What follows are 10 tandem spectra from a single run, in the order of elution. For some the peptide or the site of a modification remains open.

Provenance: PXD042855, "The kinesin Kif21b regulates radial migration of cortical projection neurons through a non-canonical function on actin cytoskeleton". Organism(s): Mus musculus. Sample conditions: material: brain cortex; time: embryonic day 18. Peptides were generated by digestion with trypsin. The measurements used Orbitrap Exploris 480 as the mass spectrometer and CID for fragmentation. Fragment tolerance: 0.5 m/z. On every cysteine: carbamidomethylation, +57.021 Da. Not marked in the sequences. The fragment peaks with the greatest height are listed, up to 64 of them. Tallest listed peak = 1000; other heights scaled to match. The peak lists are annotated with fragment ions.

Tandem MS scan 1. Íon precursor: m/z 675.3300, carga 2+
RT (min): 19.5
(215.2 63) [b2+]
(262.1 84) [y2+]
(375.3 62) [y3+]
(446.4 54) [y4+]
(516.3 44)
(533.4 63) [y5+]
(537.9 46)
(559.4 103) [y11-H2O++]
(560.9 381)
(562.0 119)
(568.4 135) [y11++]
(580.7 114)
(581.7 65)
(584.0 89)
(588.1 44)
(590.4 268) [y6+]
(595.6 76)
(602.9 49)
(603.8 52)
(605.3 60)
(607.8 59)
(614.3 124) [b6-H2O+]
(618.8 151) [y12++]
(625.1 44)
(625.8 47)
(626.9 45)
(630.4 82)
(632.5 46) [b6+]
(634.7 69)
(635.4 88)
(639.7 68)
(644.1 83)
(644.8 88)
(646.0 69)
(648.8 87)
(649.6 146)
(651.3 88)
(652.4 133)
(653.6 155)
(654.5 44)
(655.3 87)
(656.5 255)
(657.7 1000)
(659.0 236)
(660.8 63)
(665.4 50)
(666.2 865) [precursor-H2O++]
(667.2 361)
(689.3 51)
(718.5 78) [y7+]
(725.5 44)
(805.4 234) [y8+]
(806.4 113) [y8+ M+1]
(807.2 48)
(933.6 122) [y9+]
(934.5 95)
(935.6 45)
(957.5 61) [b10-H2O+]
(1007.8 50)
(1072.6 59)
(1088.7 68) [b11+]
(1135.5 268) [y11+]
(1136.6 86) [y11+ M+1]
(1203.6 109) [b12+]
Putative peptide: LTSN(+0.98)QSQGSALDK
Assignment confidence: 65%
Next best: LTSNQ(+0.98)SQGSALDK (30%)
Species: Mus musculus

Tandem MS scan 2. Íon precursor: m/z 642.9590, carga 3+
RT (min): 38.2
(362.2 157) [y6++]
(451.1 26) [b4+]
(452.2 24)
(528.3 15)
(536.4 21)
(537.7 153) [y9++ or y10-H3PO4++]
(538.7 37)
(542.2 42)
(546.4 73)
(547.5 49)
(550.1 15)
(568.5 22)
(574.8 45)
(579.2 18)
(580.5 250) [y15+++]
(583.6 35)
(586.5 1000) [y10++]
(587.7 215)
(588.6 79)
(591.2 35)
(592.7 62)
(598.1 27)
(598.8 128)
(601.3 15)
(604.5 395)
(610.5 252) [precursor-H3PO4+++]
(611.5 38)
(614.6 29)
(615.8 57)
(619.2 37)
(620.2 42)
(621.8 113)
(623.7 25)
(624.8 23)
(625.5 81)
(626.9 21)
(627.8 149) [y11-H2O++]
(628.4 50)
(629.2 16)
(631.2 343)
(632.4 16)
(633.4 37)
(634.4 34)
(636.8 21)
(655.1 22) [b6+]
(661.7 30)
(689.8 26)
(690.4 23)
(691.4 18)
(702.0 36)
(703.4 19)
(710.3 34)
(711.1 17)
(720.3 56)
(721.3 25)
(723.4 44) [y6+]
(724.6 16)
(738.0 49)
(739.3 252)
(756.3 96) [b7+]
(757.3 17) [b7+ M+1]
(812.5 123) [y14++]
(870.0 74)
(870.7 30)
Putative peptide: STDM(+15.99)GFTPPSS(+79.97)PPTRPR
Assignment confidence: 80%
Next best: STDM(+15.99)GFTPPS(+79.97)SPPTRPR (20%)
Species: Mus musculus

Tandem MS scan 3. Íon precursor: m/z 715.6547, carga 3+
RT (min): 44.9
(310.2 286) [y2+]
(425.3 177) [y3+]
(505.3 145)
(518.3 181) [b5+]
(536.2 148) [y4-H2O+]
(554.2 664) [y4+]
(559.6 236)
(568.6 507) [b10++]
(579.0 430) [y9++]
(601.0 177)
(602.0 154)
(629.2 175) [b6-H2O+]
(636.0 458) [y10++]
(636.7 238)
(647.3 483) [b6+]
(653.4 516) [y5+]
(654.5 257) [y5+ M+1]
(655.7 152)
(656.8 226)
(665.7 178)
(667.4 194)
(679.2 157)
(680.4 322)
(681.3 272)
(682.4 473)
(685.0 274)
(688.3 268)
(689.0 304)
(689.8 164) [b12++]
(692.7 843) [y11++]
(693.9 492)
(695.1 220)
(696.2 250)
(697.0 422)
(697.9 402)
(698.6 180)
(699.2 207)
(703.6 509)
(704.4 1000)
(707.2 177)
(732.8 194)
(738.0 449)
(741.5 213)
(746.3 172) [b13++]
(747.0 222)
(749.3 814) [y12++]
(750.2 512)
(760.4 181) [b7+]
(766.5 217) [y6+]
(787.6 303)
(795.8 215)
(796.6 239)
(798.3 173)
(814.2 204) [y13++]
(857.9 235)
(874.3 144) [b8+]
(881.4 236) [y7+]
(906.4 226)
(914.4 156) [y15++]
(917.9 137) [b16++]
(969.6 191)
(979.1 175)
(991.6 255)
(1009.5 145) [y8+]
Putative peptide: TSQNSELNNM(+15.99)QDLVEDYK at M+1
Assignment confidence: 90%
Species: Homo sapiens

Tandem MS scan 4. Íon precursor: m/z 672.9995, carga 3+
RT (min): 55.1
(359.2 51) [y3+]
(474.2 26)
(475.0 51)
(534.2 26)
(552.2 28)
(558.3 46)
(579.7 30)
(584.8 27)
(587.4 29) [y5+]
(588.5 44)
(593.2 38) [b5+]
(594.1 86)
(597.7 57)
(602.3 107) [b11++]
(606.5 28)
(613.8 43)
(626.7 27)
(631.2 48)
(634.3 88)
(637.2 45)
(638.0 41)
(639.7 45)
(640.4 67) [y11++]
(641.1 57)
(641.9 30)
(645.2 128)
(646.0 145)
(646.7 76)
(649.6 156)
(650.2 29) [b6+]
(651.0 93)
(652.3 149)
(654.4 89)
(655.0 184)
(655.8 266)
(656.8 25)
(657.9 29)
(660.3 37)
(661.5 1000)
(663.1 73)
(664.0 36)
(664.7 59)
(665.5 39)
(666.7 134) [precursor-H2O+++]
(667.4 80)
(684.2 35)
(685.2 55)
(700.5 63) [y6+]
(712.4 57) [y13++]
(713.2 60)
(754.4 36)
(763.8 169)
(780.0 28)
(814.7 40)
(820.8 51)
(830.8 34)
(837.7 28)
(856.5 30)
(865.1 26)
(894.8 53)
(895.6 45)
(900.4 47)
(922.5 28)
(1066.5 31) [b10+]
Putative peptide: QTDM(+15.99)TGSSQNHLLLDALR at M+1
Assignment confidence: 80%

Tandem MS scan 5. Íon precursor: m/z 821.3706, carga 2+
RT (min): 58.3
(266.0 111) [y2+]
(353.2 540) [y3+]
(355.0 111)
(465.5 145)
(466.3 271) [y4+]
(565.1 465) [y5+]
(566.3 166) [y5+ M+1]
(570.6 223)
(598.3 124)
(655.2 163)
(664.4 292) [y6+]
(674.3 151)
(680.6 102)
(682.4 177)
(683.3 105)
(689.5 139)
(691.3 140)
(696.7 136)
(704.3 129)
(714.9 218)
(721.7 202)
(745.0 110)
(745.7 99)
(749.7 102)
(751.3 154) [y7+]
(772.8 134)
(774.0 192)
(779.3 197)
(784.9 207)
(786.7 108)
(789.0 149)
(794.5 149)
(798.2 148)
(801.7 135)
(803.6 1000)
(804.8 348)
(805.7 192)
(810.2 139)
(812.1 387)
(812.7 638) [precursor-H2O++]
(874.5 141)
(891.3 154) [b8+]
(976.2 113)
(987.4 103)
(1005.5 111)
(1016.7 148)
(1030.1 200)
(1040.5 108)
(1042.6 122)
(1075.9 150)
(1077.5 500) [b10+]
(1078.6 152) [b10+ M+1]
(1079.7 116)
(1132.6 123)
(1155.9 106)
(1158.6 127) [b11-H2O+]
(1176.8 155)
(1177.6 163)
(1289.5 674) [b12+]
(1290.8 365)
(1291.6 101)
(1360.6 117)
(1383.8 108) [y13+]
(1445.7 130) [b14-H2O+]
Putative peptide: EELDSTDTSVVISSC
Assignment confidence: 99%
Error: +10.9 ppm
Species: Mus musculus

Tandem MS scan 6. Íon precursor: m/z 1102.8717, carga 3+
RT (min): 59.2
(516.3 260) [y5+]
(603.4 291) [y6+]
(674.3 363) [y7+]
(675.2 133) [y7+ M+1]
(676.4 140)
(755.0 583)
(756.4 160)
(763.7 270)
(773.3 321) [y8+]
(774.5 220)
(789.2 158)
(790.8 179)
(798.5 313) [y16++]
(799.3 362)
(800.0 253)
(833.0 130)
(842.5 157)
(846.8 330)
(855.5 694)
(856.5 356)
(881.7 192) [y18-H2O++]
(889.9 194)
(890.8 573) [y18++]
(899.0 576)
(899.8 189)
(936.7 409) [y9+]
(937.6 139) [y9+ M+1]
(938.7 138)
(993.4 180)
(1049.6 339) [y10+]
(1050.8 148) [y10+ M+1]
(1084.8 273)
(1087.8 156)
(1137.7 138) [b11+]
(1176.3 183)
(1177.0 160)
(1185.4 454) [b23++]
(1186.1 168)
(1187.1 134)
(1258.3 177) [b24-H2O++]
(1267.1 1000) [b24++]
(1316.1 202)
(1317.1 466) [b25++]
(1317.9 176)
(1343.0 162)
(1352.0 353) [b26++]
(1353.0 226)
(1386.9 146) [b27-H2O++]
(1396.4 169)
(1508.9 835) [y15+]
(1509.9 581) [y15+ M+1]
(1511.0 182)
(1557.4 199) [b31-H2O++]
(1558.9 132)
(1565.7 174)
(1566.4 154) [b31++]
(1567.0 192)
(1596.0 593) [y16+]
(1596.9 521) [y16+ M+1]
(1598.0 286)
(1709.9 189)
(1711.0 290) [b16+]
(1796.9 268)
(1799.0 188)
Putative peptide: AITSAQ(+0.98)GEHQINQM(+15.99)ALSPSGSMLYVASGNAVR at M+1
Assignment confidence: 80%

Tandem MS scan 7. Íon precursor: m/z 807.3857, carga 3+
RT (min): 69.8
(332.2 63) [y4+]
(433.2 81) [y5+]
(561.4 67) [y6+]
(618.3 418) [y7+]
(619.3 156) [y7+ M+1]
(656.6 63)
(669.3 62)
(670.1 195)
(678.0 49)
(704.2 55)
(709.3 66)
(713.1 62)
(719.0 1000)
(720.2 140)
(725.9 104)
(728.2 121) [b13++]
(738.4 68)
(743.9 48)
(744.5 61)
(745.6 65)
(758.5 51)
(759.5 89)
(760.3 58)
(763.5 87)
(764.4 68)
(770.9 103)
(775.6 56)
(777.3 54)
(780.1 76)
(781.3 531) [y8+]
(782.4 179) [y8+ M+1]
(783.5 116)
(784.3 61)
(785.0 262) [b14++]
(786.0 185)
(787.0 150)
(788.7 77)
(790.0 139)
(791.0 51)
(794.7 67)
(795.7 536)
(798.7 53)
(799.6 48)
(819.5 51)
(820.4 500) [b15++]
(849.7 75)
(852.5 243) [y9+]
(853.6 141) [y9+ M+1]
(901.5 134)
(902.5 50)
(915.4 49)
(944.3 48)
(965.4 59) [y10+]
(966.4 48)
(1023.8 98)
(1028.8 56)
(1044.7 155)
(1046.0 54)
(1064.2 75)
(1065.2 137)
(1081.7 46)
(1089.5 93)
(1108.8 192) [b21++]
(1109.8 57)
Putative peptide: LIEGCFEGYN(+0.98)ATVLAYGQTGAGK
Assignment confidence: 55%
Next best: LIEGCFEGYNATVLAYGQTGAGK at M+1 (25%)

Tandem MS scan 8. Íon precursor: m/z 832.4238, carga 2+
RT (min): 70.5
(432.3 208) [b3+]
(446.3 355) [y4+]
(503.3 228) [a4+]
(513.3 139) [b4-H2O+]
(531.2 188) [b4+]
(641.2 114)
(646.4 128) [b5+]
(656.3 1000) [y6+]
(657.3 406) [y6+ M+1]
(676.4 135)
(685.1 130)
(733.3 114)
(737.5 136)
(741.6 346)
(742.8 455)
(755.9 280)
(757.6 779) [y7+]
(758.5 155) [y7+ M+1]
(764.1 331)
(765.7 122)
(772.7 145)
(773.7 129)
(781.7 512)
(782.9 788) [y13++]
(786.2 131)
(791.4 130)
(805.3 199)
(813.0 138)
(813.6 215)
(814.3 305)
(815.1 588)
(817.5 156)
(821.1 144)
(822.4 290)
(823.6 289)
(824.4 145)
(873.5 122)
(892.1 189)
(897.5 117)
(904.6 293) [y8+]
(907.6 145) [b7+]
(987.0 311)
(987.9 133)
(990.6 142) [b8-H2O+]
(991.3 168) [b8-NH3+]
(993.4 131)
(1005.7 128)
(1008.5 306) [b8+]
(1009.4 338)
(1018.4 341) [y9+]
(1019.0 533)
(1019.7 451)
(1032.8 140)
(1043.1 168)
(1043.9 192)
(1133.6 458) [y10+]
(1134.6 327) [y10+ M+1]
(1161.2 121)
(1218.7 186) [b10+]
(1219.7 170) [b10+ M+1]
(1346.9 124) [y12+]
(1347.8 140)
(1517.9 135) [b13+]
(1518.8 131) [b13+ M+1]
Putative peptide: VW(+31.99)NVDNFTPIGEIK
Assignment confidence: 90%
Error: +4.6 ppm
Species: Mus musculus

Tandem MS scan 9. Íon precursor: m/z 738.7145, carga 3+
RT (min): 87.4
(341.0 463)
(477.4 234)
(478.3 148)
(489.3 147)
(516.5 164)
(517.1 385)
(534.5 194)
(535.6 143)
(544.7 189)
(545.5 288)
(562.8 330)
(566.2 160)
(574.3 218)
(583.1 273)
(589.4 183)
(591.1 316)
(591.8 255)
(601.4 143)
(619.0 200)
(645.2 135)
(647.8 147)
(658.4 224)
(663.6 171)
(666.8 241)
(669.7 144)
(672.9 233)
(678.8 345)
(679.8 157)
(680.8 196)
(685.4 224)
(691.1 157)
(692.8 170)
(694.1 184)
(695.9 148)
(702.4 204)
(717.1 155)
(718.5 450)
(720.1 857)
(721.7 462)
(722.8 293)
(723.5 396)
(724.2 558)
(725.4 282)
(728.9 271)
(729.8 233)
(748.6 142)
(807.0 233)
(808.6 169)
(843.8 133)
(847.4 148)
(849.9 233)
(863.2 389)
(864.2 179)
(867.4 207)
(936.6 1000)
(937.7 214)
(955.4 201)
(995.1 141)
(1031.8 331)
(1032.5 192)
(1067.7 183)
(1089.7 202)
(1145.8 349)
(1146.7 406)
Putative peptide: not identified

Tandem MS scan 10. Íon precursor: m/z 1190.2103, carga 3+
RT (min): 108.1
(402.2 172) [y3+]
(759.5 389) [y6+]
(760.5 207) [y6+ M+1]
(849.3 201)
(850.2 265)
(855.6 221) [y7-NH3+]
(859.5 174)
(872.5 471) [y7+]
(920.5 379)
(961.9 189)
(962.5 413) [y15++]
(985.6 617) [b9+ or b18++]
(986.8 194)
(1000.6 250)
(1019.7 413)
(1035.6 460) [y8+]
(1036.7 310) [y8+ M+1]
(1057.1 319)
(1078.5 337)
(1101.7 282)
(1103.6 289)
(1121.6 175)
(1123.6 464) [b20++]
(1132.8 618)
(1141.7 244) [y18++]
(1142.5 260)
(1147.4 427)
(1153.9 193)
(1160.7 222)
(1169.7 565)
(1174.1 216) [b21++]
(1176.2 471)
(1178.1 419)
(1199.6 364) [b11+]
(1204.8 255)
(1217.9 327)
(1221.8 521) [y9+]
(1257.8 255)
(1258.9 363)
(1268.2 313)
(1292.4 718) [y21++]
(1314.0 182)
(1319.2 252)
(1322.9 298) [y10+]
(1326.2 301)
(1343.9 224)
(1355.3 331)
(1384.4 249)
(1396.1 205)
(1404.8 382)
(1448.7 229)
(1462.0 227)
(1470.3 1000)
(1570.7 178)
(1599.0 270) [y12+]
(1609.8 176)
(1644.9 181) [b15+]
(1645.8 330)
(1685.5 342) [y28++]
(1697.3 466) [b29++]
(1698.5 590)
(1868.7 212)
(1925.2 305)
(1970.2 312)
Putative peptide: TPEVTCVVVDVSQDDPEVQ(+0.98)FTWYINNEQVR at M+1
Assignment confidence: 85%